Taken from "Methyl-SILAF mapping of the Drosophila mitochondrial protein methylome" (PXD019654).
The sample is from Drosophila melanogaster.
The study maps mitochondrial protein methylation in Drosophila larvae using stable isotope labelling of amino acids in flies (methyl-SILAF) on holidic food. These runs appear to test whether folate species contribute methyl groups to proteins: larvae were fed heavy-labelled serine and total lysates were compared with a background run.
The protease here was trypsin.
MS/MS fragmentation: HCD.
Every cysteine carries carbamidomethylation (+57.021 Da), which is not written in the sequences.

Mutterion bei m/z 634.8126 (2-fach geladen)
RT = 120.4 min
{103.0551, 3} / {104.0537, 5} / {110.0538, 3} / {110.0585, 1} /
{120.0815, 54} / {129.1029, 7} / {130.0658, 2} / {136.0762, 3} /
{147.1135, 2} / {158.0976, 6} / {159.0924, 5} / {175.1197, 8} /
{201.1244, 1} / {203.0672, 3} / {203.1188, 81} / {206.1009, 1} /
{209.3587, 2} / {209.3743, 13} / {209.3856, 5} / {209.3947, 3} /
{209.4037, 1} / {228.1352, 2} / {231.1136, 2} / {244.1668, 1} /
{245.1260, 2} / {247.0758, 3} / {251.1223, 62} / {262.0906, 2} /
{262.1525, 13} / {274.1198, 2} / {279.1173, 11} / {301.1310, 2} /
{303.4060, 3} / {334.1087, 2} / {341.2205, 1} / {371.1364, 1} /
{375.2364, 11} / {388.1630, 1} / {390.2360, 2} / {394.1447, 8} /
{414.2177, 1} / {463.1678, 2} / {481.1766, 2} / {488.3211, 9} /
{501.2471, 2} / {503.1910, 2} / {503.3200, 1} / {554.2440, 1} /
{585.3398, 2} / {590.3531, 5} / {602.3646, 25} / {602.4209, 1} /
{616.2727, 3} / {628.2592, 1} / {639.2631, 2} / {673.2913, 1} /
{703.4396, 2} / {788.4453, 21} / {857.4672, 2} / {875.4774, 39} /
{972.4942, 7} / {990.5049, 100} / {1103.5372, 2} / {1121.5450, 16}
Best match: FMDSWNLISR (99%)
Mods: none
Molecular formula: C57H85N15O16S
Mass error: +6.9 ppm
Share of listed intensity explained: 72%
Cleavages seen: 9 of 9
Protein: Mitochondrial import inner membrane translocase subunit (Dmel\CG34132, Q0E8V7)
Residues: 62-71
Observed mass: 1267.611 Da
Stretches of unproven order: none
Fragment annotation: y1 (175.1197), y2 (262.1525), y3 (375.2364), y4 (488.3211), y5 (602.3646), y6 (788.4453), y7 (875.4774), y8 (990.5049), y9 (1121.5450), b2 (279.1173), b3 (394.1447), b4 (481.1766), y2-NH3 (245.1260), y5-NH3 (585.3398), y7-H2O (857.4672), y8-H2O (972.4942), y9-H2O (1103.5372), b4-H2O (463.1678), a2 (251.1223), int. IS (201.1244), int. DS (203.0672), int. NL (228.1352), int. MD (247.0758), int. SW (274.1198), int. WN (301.1310), int. MDS (334.1087), int. NLI (341.2205), int. SWN (388.1630), int. WNL (414.2177), int. SWNL (501.2471), int. DSWN (503.1910), imm. M (104.0537), imm. F (120.0815), imm. W (159.0924)